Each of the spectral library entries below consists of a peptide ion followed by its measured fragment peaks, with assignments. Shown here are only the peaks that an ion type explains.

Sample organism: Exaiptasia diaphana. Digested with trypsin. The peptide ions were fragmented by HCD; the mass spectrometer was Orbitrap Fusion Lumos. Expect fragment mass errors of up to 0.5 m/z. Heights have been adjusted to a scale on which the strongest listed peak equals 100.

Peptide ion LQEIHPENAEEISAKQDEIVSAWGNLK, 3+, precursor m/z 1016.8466
129.15(85) (y1-H2O)
147.14(27) (y1)
159.07(26) (immonium W)
242.18(56) (b2)
260.17(17) (y2)
371.24(93) (b3)
372.17(29) (b3 M+1)
374.23(23) (y3)
431.32(61) (y4)
456.31(18) (a4)
484.31(22) (b4)
593.35(47) (a5)
617.37(55) (y5)
618.41(21) (y5 M+1)
621.36(76) (b5)
622.38(28) (b5 M+1)
670.35(24) (y6-H2O)
688.40(33) (y6)
775.44(63) (y7)
776.42(28) (y7 M+1)
874.58(48) (y8)
875.52(31) (y8 M+1)
893.79(22) (y24+++)
900.69(19) (b16-H2O++)
909.51(17) (b16++)
967.41(17) (b17++)
987.61(29) (y9)
988.59(19) (y9 M+1)
1011.20(20) (prec-H2O+++)
1031.64(23) (b18++)
1032.63(25) (b9)
1116.72(37) (y10)
1117.69(18) (y10 M+1)
1161.62(27) (b10)
1162.60(17) (b10 M+1)
1214.91(100) (y22++)
1231.70(50) (y11)
1232.66(35) (y11 M+1)
1290.69(36) (b11)
1291.62(32) (b11 M+1)
1342.75(20) (y12-NH3)
1359.78(39) (y12)
1360.75(29) (y12 M+1)
1403.73(23) (b12)
1404.64(20) (b12 M+1)
How sure: 99%